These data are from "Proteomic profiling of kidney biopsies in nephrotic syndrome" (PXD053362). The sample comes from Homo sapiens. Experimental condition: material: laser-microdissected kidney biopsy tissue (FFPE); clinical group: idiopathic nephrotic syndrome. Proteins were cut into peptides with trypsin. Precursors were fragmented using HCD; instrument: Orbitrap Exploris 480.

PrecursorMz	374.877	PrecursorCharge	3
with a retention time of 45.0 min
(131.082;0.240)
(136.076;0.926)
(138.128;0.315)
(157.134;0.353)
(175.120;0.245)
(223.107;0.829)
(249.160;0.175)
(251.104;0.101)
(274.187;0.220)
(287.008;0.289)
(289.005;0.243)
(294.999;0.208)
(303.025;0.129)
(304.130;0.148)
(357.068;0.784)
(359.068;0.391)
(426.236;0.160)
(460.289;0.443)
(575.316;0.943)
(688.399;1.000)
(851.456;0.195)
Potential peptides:
1) LASYLDK(cm)VR (0.75)
Interpreted peaks: 136.076 [Imm-Y]; 157.134 [a2]; 175.120 [y1]; 223.107 [SY-28 internal]; 251.104 [SY internal]; 274.187 [y2]; 426.236 [y6^2]; 460.289 [y3]; 575.316 [y4]; 688.399 [y5]; 851.456 [y6]